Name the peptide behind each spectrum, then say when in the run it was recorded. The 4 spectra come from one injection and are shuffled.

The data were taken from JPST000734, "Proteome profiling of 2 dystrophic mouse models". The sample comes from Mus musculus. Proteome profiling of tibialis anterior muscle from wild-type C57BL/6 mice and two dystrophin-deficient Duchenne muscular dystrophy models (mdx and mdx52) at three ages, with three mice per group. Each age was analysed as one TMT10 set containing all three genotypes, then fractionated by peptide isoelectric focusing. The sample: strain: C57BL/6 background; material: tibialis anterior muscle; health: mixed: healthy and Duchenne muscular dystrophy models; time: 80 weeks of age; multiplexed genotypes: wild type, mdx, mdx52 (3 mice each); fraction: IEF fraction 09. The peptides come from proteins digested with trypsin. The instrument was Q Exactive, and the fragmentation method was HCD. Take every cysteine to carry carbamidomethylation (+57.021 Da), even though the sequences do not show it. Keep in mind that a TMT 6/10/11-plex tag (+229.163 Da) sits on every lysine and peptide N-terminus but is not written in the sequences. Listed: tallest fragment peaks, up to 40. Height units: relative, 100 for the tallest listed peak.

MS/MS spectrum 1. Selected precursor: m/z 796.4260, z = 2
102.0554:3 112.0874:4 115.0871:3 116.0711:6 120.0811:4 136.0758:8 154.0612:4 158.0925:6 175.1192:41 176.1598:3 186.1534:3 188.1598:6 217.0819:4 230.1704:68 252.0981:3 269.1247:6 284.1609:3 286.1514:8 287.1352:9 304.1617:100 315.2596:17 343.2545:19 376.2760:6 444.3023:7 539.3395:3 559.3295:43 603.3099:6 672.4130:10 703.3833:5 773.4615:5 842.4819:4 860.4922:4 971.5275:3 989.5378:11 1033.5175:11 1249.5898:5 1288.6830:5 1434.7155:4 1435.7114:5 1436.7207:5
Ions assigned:
y1 175.12
y2 304.16
y5 603.31
y9 1033.52
y11 1249.59
b1 343.25
b2 444.30
b3 559.33
b4 672.41
b5 773.46
b6 860.49
b7 989.54
b10 1288.68
y1-NH3 158.09
y2-H2O 286.15
y2-NH3 287.14
b6-H2O 842.48
b7-H2O 971.53
a1 315.26
internal TD 217.08
immonium E 102.06
immonium R-NH3 112.09
intact tag 230.17
Putative IDs:
1. ITDLTSELADER: high, 99%
Retention time: 51.4 min

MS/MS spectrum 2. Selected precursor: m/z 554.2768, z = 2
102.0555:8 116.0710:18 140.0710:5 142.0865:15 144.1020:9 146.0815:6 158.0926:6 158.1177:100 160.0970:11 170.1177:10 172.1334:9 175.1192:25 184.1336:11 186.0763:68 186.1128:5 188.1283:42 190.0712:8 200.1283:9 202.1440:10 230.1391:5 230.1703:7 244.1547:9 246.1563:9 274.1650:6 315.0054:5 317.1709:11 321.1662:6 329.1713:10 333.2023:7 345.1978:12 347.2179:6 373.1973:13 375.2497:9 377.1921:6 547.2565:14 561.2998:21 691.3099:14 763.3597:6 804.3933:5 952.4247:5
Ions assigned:
y1 175.12
y5 561.30
y7 763.36
b1 345.20
b3 547.26
b5 691.31
b6 804.39
y1-NH3 158.09
immonium E 102.06
intact tag 230.17
Putative IDs:
1. DSDSGLER: high, 99%
Retention time: 17.2 min

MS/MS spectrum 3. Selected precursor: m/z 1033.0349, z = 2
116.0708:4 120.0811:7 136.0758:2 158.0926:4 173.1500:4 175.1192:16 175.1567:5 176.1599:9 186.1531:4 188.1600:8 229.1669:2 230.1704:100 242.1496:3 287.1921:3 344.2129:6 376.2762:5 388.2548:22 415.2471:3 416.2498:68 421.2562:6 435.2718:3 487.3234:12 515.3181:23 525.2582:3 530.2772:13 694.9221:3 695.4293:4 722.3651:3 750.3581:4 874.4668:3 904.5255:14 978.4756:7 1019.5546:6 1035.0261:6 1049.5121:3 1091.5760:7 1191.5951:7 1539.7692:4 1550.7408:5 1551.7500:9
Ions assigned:
y1 175.12
y3 421.26
y7 904.53
y8 1019.55
y10 1191.60
y13 1550.74
b1 416.25
b2 515.32
b5 874.47
y1-NH3 158.09
a1 388.25
a2 487.32
internal IQ 242.15
immonium F 120.08
intact tag 230.17
y13 iso1 1551.75
Putative IDs:
1. WVPFDGDDIQLEFVR: high, 99%
Retention time: 59.5 min

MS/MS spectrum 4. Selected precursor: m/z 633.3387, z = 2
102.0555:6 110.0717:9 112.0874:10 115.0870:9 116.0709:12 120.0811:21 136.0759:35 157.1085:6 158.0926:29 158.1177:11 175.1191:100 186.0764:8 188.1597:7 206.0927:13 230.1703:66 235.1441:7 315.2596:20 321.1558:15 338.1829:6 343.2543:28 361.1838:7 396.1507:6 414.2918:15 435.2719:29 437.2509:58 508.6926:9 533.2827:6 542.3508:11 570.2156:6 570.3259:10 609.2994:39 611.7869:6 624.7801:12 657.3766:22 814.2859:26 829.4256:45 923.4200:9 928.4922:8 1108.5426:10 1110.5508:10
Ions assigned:
y1 175.12
y2 338.18
y3 437.25
y5 609.30
y8 923.42
b1 343.25
b2 414.29
b3 542.35
b4 657.38
b6 829.43
b7 928.49
y1-H2O 157.11
y1-NH3 158.09
y2-NH3 321.16
a1 315.26
immonium R-NH3 112.09
immonium Y 136.08
intact tag 230.17
Putative IDs:
1. LAQDGDVYR: high, 99%
Retention time: 29.7 min